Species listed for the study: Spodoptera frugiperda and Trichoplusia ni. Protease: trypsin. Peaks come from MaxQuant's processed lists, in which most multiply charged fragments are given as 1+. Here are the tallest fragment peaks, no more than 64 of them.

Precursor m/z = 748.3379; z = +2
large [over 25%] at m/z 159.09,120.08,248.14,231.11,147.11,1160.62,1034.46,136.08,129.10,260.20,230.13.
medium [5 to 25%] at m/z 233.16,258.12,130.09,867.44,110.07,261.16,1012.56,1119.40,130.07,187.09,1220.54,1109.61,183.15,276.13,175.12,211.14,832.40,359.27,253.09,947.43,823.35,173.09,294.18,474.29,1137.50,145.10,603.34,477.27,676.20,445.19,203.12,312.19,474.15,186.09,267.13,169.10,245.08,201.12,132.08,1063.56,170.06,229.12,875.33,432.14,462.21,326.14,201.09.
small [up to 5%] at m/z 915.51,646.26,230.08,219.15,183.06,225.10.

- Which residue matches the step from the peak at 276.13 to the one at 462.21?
  Difference 186.08, in line with tryptophan (W) (residue mass 186.08).

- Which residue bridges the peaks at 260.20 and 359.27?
  The spacing of 99.07 matches valine (V), whose residue mass is 99.07.

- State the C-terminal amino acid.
  The residue is lysine (K).

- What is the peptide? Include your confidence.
  QFWSDNDEDVLK - 99%

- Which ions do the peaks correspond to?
  120.08 -> F immonium | 129.10 -> y1-H2O | 130.09 -> y1-NH3 | 147.11 -> y1 | 159.09 -> W immonium | 230.08 -> internal DN | 245.08 -> internal DE | 248.14 -> a2 | 258.12 -> b2-H2O | 260.20 -> y2 | 276.13 -> b2 | 359.27 -> y3 | 432.14 -> internal SDND | 445.19 -> b3-NH3 | 462.21 -> b3 | 474.15 -> internal DNDE | 474.29 -> y4 | 603.34 -> y5 | 646.26 -> b5-H2O | 832.40 -> y7 | 875.33 -> b7-H2O | 947.43 -> y8 | 1034.46 -> y9 | 1119.40 -> b9-H2O | 1220.54 -> y10

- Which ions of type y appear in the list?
  y1, y2, y3, y4, y5, y7, y8, y9 and y10.

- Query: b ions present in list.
  b2 and b3.

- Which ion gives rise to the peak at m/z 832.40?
  m/z 832.40 is y7: the last 7 residues (NDEDVLK), charge 1+.